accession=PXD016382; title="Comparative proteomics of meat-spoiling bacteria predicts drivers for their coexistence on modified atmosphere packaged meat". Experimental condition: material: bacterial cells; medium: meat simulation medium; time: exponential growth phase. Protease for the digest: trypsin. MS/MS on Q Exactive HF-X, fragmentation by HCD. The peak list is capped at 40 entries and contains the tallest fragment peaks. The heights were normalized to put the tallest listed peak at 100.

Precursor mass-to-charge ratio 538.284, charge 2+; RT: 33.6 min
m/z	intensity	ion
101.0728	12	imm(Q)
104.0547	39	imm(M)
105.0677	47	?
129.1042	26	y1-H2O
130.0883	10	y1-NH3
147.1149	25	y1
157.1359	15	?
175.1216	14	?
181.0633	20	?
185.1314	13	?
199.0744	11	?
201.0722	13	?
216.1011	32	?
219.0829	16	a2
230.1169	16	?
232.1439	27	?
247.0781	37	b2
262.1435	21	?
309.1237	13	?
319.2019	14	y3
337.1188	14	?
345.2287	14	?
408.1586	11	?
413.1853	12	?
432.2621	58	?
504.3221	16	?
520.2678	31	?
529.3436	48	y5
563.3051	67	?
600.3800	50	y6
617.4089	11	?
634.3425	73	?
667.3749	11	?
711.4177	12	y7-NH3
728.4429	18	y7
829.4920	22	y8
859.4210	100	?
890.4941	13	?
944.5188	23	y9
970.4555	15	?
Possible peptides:
- MDTQAPLTAK (confidence 99%)
Modifications: none | Elemental formula: C45H78N12O16S | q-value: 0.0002 | Protein: Ribosomal RNA small subunit methyltransferase H (rsmH, A0AAW9KAJ0) | Measured neutral mass: 1074.553 Da